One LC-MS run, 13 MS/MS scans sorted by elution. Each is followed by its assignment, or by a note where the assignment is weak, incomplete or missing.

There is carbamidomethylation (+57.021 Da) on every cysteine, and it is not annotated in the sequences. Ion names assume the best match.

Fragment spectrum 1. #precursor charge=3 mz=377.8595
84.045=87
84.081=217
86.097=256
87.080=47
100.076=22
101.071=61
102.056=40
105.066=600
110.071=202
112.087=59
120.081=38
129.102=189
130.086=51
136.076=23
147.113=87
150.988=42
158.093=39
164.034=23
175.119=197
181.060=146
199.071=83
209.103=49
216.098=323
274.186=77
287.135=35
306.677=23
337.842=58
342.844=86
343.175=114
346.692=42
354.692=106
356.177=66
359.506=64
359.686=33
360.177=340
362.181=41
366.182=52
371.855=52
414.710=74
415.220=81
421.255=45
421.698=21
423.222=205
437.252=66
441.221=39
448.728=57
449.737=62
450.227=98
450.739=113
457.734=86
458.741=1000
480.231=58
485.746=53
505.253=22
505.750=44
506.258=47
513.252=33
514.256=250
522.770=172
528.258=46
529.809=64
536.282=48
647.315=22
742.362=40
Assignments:
- y1+, 175.119
- y2+, 274.186
- y3+, 421.255
- y4+, 536.282
- y5++, 346.692
- y6++, 423.222
- y7++, 458.741
- y8++, 522.770
- b2+, 216.098
- b3+, 287.135
- y1-NH3+, 158.093
- y6-NH3++, 414.710
- y7-H2O++, 449.737
- y7-NH3++, 450.227
- y8-NH3++, 514.256
- b2-NH3+, 199.071
- precursor-H2O+++, 371.855
- Imm-Q-NH3, 84.045
- Imm-Q, 101.071
- Imm-H, 110.071
- Imm-R-NH3, 112.087
- Imm-F, 120.081
Assignment: SQAH[Oxidation]RDFVR, probability 70%
Measured neutral mass: 1130.557 Da

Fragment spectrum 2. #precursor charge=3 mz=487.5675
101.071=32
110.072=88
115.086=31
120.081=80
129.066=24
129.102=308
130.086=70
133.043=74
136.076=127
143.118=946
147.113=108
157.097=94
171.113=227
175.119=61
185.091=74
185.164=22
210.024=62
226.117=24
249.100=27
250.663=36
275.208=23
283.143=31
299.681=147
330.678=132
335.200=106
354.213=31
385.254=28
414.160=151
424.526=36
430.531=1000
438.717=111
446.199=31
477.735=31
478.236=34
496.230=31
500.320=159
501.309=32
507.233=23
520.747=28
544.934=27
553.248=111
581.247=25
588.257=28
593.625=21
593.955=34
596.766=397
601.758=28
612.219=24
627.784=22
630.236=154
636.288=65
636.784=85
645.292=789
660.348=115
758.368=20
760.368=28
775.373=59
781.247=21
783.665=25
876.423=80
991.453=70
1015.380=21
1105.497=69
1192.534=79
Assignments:
- y1+, 147.113
- y2+, 275.208
- y4+, 500.320
- y4++, 250.663
- y5+, 660.348
- y5++, 330.678
- y6+, 775.373
- y7+, 876.423
- y7++, 438.717
- y8+, 991.453
- y8++, 496.230
- y9+, 1105.497
- y9++, 553.248
- y10+, 1192.534
- y10++, 596.766
- y11++, 645.292
- y11+++, 430.531
- b2+, 171.113
- y1-H2O+, 129.102
- y1-NH3+, 130.086
- y3-H2O+, 385.254
- y10-NH3++, 588.257
- y11-H2O++, 636.288
- y11-NH3++, 636.784
- a2+, 143.118
- int. PS-CO, 157.097
- int. PS, 185.091
- int. PQ, 226.117
- int. PQK, 354.213
- int. PSND, 414.160
- int. PSNDTD, 630.236
- Imm-Q, 101.071
- Imm-C(cam), 133.043
Assignment: GLPSNDTDCPQKK isolated at M+1, probability 99%
Share of listed intensity explained: 81%; Protein match: Zinc finger protein 343 (ZNF343, Q6P1L6); Position in protein: 40-52; Measured neutral mass: 1459.681 Da (M+1 peak); Residues the ladder does not order: G1-L2, P10-Q11

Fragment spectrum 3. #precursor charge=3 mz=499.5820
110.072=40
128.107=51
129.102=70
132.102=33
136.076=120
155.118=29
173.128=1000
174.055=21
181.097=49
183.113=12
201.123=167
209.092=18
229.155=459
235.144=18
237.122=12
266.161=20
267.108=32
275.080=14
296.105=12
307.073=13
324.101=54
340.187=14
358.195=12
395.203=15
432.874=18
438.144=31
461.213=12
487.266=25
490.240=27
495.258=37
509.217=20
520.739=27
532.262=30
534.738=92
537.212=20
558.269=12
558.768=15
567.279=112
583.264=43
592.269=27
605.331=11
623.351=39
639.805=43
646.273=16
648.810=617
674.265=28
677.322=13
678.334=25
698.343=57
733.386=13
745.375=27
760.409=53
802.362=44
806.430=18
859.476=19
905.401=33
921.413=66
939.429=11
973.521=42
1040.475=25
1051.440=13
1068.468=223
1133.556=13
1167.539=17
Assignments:
- y1+, 132.102
- y2+, 229.155
- y3+, 358.195
- y4+, 495.258
- y5+, 623.351
- y6+, 760.409
- y7+, 859.476
- y8+, 973.521
- y8++, 487.266
- y9+, 1133.556
- y9++, 567.279
- y10++, 648.810
- y10+++, 432.874
- y11++, 698.343
- b2+, 201.123
- y3-H2O+, 340.187
- y9-H2O++, 558.269
- y9-NH3++, 558.768
- y10-H2O++, 639.805
- b2-H2O+, 183.113
- a2+, 173.128
- int. HK, 266.161
- int. HE, 267.108
- int. CN, 275.080
- int. YC-CO, 296.105
- int. YC, 324.101
- int. KHE, 395.203
- int. YCN, 438.144
- int. HKHE, 532.262
- int. VYCN, 537.212
- Imm-H, 110.072
- Imm-Y, 136.076
Assignment: TVYCNVHKHEPL, probability 99%
Precursor mass error: -0.0 ppm; Share of listed intensity explained: 74%; Protein match: Transcription intermediary factor 1-beta (TRIM28, Q13263); Position in protein: 206-217; Measured neutral mass: 1495.724 Da; Residues the ladder does not order: none

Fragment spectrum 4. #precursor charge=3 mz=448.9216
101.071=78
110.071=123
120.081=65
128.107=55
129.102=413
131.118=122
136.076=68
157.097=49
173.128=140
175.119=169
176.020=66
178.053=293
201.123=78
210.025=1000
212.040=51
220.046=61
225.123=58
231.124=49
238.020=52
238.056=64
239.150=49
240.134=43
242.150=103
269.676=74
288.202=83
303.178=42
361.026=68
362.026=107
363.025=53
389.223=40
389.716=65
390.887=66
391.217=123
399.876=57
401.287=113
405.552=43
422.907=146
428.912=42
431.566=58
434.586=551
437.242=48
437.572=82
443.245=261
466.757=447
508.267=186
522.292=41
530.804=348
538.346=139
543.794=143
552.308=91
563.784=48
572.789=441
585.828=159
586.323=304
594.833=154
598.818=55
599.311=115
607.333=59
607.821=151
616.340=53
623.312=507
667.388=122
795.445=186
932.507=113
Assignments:
- y1+, 175.119
- y2+, 288.202
- y3+, 401.287
- y4+, 538.346
- y4++, 269.676
- y5+, 667.388
- y6+, 795.445
- y7+, 932.507
- y7++, 466.757
- y8++, 552.308
- y9++, 616.340
- b2+, 242.150
- b9++, 585.828
- y6-H2O++, 389.223
- y6-NH3++, 389.716
- y8-NH3++, 543.794
- y9-H2O++, 607.333
- y9-NH3++, 607.821
- b2-NH3+, 225.123
- precursor-NH3+++, 443.245
- Imm-Q, 101.071
- Imm-H, 110.071
Assignment: IQK[Carbamyl]HQEHILR, probability 80% / [Carbamyl]-IQKHQEHILR, probability 10%
The site of the modification is ambiguous.
Protein match: Transcription intermediary factor 1-beta (TRIM28, Q13263); Position in protein: 338-347; Measured neutral mass: 1343.743 Da

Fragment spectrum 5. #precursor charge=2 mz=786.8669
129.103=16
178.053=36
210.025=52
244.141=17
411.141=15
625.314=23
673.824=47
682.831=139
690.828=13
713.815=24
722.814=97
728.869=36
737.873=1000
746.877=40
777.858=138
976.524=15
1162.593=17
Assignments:
- y9+, 976.524
- y11+, 1162.593
- b2+, 244.141
- b3+, 411.141
- b13++, 713.815
- y1-H2O+, 129.103
- precursor-H3PO4++, 737.873
- precursor-H2O++, 777.858
Assignment: SRS[Phospho]GEGEVSGLMRK, probability 40% / S[Phospho]RSGEGEVSGLMRK, probability 30%
The site of the modification is ambiguous.
Measured neutral mass: 1571.719 Da

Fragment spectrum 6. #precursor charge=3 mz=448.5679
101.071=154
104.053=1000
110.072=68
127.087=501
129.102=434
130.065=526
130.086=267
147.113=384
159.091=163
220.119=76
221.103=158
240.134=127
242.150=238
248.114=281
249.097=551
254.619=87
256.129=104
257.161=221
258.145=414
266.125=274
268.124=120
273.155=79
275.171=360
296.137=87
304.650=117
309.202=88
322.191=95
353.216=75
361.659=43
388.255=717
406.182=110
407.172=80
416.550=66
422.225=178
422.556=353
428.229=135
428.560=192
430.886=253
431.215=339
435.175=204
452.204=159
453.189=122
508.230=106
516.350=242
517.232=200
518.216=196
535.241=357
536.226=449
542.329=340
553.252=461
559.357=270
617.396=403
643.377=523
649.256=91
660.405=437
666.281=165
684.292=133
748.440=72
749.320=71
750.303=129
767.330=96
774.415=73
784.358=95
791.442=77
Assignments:
- y1+, 147.113
- y2+, 275.171
- y3+, 388.255
- y4+, 559.357
- y5+, 660.405
- y6+, 791.442
- b2+, 266.125
- b3+, 452.204
- b4+, 553.252
- b5+, 684.292
- y1-H2O+, 129.102
- y1-NH3+, 130.086
- y2-H2O+, 257.161
- y2-NH3+, 258.145
- y4-NH3+, 542.329
- y5-NH3+, 643.377
- y5-NH3++, 322.191
- y6-NH3+, 774.415
- b2-H2O+, 248.114
- b2-NH3+, 249.097
- b3-NH3+, 435.175
- b4-H2O+, 535.241
- b4-NH3+, 536.226
- b4-H2O++, 268.124
- b5-H2O+, 666.281
- b6-H2O+, 767.330
- a1+, 101.071
- int. IQ, 242.150
- int. TK[Carbamyl], 273.155
- Imm-M, 104.053
- Imm-H, 110.072
- Imm-W, 159.091
Assignment: QHWTMTK[Carbamyl]IQK, probability 90%
Precursor mass error: +0.2 ppm; Share of listed intensity explained: 64%; Protein match: Transcription intermediary factor 1-beta (TRIM28, Q13263); Position in protein: 331-340; Measured neutral mass: 1342.682 Da; Residues the ladder does not order: Q1-H2

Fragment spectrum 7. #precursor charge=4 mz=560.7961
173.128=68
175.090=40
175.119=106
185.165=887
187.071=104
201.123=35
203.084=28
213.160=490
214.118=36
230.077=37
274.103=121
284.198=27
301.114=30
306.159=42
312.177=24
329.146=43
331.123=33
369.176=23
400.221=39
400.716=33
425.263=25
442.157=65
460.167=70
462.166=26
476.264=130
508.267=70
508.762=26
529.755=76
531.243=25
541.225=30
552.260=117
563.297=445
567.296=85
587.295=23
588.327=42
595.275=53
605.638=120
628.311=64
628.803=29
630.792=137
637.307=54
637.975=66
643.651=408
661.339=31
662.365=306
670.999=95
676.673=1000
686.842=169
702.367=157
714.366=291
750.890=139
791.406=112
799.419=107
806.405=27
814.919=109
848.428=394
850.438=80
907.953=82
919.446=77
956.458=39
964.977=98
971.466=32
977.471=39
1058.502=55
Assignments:
- y1+, 175.119
- y8++, 508.267
- y10++, 637.307
- y11++, 686.842
- y12++, 750.890
- y13++, 814.919
- y14++, 850.438
- y14+++, 567.296
- y15++, 907.953
- y15+++, 605.638
- y16++, 964.977
- y16+++, 643.651
- y17+++, 676.673
- y18+++, 714.366
- b2+, 213.160
- y3-NH3+, 400.221
- y10-H2O++, 628.311
- y10-NH3++, 628.803
- y13-NH3++, 806.405
- y16-NH3++, 956.458
- a2+, 185.165
- int. DA, 187.071
- int. VN, 214.118
- int. ND, 230.077
- int. NDA, 301.114
- int. VND, 329.146
Assignment: VLVNDAQKVT[Formyl]EGQQERLER, probability 85%
Precursor mass error: -0.2 ppm; Share of listed intensity explained: 59%; Protein match: Transcription intermediary factor 1-beta (TRIM28, Q13263); Position in protein: 312-330; Measured neutral mass: 2239.155 Da; Residues the ladder does not order: T10-E11, G12-E18

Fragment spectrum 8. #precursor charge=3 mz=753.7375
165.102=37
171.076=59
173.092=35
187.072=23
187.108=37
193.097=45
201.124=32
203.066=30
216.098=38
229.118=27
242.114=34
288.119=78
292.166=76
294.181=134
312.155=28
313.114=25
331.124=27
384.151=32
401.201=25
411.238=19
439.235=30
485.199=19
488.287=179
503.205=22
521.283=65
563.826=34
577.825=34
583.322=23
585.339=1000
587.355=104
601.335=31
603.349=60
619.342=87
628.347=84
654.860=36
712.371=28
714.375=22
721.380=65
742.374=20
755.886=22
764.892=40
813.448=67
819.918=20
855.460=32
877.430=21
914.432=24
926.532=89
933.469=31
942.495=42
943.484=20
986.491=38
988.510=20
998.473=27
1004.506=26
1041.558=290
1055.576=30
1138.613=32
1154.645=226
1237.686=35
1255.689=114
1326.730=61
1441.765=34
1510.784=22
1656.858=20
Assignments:
- y2+, 294.181
- y5+, 603.349
- y8+, 933.469
- y9+, 1004.506
- b2+, 187.108
- b5+, 585.339
- b7+, 813.448
- b8+, 926.532
- b9+, 1041.558
- b9++, 521.283
- b10+, 1154.645
- b10++, 577.825
- b11+, 1255.689
- b11++, 628.347
- b12+, 1326.730
- b13+, 1441.765
- b13++, 721.380
- b14++, 764.892
- b15+, 1656.858
- y4-H2O+, 488.287
- y9-H2O+, 986.491
- b11-H2O+, 1237.686
- b11-H2O++, 619.342
- b12-H2O++, 654.860
- b13-H2O++, 712.371
- b14-H2O+, 1510.784
- b14-H2O++, 755.886
- b15-H2O++, 819.918
- int. TA, 173.092
- int. AD, 187.072
- int. SL, 201.124
- int. DS, 203.066
- int. SQ, 216.098
- int. LD, 229.118
- int. TAD, 288.119
- int. DSQ-H2O, 313.114
- int. DSQ, 331.124
- int. DLTA, 401.201
Assignment: VSLERLDLDLTADSQPP[Oxidation]VFK, probability 45% / VSLERLDLDLTADSQP[Oxidation]PVFK, probability 25%
The site of the modification is ambiguous.
Measured neutral mass: 2258.191 Da

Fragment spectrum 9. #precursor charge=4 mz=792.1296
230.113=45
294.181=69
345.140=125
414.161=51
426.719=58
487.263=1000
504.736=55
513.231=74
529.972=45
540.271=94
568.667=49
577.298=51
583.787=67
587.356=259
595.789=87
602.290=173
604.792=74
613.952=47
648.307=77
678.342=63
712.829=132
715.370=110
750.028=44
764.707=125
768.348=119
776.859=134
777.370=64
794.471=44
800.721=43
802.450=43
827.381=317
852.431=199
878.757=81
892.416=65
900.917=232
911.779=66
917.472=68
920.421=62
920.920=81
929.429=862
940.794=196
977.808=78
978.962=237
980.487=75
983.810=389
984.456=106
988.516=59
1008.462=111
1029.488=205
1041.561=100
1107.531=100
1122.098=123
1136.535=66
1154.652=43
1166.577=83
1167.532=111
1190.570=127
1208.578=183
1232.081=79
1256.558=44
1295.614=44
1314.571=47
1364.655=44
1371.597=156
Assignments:
- y4+, 487.263
- y5+, 602.290
- y6+, 715.370
- y7+, 852.431
- y7++, 426.719
- y8+, 980.487
- y9+, 1166.577
- y9++, 583.787
- y10+, 1295.614
- y10++, 648.307
- y11++, 712.829
- y12++, 776.859
- y13++, 827.381
- y14++, 900.917
- y15++, 929.429
- y16++, 978.962
- y17++, 1029.488
- y19++, 1136.535
- y20+++, 800.721
- y22+++, 878.757
- y23+++, 911.779
- y24+++, 940.794
- y25+++, 983.810
- b3+, 345.140
- b9+, 1008.462
- b9++, 504.736
- b10+, 1107.531
- b11+, 1208.578
- b11++, 604.792
- b13+, 1364.655
- y12-NH3++, 768.348
- y15-H2O++, 920.421
- y15-NH3++, 920.920
- b4-H2O+, 414.161
- b5-H2O+, 513.231
- b11-H2O+, 1190.570
- b11-H2O++, 595.789
- int. TQ, 230.113
Assignment: SQESVSFKDVTVGFTQEEWQHLDPSQR isolated at M+1, probability 99%
Share of listed intensity explained: 75%; Protein match: Zinc finger protein 33A (ZNF33A, Q06730); Position in protein: 8-34; Measured neutral mass: 3164.489 Da (M+1 peak); Residues the ladder does not order: S1-Q2, S6-F7, P24-R27

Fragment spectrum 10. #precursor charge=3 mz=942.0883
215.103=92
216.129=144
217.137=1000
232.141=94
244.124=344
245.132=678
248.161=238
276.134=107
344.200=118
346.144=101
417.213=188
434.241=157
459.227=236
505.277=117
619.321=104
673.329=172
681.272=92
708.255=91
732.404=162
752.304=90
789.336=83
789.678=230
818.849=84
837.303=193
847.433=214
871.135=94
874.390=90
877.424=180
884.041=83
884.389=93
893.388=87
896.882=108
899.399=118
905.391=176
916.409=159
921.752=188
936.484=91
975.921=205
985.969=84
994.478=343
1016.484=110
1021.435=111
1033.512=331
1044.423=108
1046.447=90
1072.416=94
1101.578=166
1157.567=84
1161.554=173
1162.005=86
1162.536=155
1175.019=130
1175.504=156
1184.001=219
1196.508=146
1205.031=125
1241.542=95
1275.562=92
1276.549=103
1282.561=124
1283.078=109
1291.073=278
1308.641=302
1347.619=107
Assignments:
- y2+, 248.161
- y3+, 434.241
- y4+, 505.277
- y5+, 619.321
- y6+, 732.404
- y7+, 847.433
- y8+, 1033.512
- y10+, 1308.641
- y14++, 877.424
- y16++, 994.478
- b2+, 245.132
- b3+, 344.200
- b6+, 708.255
- b7+, 837.303
- y3-NH3+, 417.213
- y8-NH3+, 1016.484
- y16-NH3++, 985.969
- a2+, 217.137
- int. FQ, 276.134
Assignment: MIVDPVEPHGEMKFQWDLNAWTK with an iron(III) ion in place of three protons (+52.911 Da) (unlocalised), probability 90%
Protein match: Transcription intermediary factor 1-beta (TRIM28, Q13263); Position in protein: 378-400; Measured neutral mass: 2823.243 Da

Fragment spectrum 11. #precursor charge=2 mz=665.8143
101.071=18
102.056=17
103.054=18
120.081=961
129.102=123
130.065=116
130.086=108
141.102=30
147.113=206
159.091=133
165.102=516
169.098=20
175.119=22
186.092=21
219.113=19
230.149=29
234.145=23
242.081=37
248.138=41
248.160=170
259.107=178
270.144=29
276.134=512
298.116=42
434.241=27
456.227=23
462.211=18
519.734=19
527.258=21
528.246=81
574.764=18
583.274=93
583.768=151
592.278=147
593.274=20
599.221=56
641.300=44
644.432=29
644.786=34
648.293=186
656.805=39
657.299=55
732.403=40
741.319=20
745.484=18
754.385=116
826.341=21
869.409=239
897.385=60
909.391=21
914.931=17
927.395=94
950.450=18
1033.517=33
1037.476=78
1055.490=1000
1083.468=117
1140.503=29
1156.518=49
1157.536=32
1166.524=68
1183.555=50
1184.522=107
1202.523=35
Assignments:
- y1+, 147.113
- y2+, 248.160
- y3+, 434.241
- y6+, 732.403
- y7+, 869.409
- y8+, 1055.490
- y8++, 528.246
- y9+, 1183.555
- y9++, 592.278
- b2+, 276.134
- b3+, 462.211
- b4+, 599.221
- b6+, 826.341
- b7+, 897.385
- b8+, 1083.468
- b9+, 1184.522
- y1-H2O+, 129.102
- y1-NH3+, 130.086
- y2-H2O+, 230.149
- y8-H2O+, 1037.476
- y8-NH3++, 519.734
- y9-H2O++, 583.274
- y9-NH3++, 583.768
- b2-NH3+, 259.107
- a2+, 248.138
- a9+, 1156.518
- precursor-H2O++, 656.805
- precursor-NH3++, 657.299
- Imm-Q, 101.071
- Imm-F, 120.081
- Imm-W, 159.091
Assignment: FQWDLNAWTK with a sodium ion in place of a proton (+21.982 Da) (unlocalised), probability 90%
Protein match: Transcription intermediary factor 1-beta (TRIM28, Q13263); Position in protein: 391-400; Measured neutral mass: 1329.614 Da

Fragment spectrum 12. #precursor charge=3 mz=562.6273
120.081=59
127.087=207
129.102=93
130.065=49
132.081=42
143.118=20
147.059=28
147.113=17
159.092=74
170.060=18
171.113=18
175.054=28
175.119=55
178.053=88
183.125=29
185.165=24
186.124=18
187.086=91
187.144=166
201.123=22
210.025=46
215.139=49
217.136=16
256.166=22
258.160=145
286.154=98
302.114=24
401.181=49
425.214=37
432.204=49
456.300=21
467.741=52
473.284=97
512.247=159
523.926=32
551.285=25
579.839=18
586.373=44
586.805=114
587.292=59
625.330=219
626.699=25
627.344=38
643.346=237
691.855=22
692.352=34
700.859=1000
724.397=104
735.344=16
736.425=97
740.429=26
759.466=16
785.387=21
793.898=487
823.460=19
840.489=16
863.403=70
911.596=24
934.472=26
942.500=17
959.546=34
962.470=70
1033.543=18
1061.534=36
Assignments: none made
Assignment: no peptide assigned
Measured neutral mass: 1684.860 Da

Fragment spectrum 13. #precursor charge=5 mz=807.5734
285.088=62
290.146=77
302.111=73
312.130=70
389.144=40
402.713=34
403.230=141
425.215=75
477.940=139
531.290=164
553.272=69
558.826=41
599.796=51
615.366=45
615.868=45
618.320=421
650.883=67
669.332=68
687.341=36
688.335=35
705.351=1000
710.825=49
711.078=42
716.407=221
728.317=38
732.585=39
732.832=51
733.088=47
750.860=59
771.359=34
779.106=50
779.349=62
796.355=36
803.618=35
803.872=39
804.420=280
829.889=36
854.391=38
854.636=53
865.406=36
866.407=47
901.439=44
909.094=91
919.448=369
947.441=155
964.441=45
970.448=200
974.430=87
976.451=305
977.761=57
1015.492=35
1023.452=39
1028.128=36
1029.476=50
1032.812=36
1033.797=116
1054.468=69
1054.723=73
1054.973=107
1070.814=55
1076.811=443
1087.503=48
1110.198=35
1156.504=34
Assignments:
- y2+, 290.146
- y3+, 403.230
- y4+, 531.290
- y5+, 618.320
- y6+, 705.351
- y7+, 804.420
- y7++, 402.713
- y8+, 919.448
- b3+, 312.130
- b4+, 425.215
- b5+, 553.272
- b7+, 796.355
- b19++, 1087.503
- b24+++, 909.094
- b25+++, 947.441
- b26+++, 976.451
- b28+++, 1076.811
- y6-H2O+, 687.341
- y6-NH3+, 688.335
- y8-H2O+, 901.439
- b9-H2O+, 964.441
- int. WD, 302.111
- int. DSW, 389.144
Assignment: SSHLQQDVSEVSHCTHDLLHATLEDSWDVSSQLDR isolated at M+2, probability 90%
Share of listed intensity explained: 62%; Protein match: Zinc finger protein 90 homolog (ZFP90, Q8TF47); Position in protein: 95-129; Measured neutral mass: 4032.831 Da (M+2 peak); Residues the ladder does not order: S1-H3, Q6-D7, V8-L19, H20-E24, D34-R35

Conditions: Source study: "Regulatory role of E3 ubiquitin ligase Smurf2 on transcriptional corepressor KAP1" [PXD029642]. This one is from Homo sapiens. Sample details: strain: HEK293T; material: cells; genotype: FLAG-KAP1 overexpression. Cleaved with trypsin. Recorded with HCD fragmentation (instrument: Q Exactive).